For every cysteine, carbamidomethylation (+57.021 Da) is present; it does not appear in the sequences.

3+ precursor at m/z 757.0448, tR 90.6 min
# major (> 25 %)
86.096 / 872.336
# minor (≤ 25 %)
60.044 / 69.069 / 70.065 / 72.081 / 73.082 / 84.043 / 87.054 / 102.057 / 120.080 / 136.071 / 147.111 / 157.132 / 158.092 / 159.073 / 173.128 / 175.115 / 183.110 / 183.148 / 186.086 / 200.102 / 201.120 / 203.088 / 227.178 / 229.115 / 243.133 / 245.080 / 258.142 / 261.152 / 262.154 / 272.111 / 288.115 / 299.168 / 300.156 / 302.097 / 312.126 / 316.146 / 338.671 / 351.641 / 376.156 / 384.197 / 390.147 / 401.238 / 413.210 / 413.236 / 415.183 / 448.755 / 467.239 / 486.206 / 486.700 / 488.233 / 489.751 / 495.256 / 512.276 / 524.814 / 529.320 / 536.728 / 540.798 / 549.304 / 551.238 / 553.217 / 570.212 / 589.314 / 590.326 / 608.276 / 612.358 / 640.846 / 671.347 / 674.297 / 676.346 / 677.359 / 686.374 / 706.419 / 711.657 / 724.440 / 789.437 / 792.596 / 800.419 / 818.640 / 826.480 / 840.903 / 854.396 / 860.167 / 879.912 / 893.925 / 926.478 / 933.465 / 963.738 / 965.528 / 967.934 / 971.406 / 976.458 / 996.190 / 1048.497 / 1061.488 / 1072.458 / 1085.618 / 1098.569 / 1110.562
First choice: NAINVVLTSADVTVDGFCMSR [0.90]
Formula: C95H157N27O33S2
Backbone bonds with an ion: 12 of 20
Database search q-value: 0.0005
Source protein: Protein EXORDIUM (L484_012731, W9R7W8)
Location: 142-162
Measured neutral mass: 2268.113 Da
Residues whose order the peaks leave open: N1-A2, V6-L7, T8-D11, D15-F17, C18-M19
Peak identities:
m/z 175.115: y1 +R
m/z 262.154: y2 +S
m/z 553.217: y4 +CM
m/z 872.336: y7 +DGF
m/z 971.406: y8 +V
m/z 486.206: y8++
m/z 1072.458: y9 +T
m/z 536.728: y9++
m/z 186.086: b2 +NA
m/z 299.168: b3 +I
m/z 413.210: b4 +N
m/z 512.276: b5 +V
m/z 724.440: b7 +VL
m/z 1098.569: b11
m/z 376.156: y3-NH3
m/z 495.256: b5-NH3
m/z 706.419: b7-H2O
m/z 965.528: b10-H2O
m/z 87.054: a1
m/z 158.092: a2
m/z 316.146: DVT internal
m/z 401.238: VLTS internal
m/z 60.044: imm. S
m/z 72.081: imm. V
m/z 86.096: imm. L/I
m/z 120.080: imm. F

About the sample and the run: The specimen is from Morus alba. The sample: material: suspension culture cells; extract: total protein, phenol extraction, tryptic digest; treatment: control (unelicited); time: 24 h. Proteolytic enzyme: trypsin. Setup: 6550 iFunnel Q-TOF LC/MS, CID.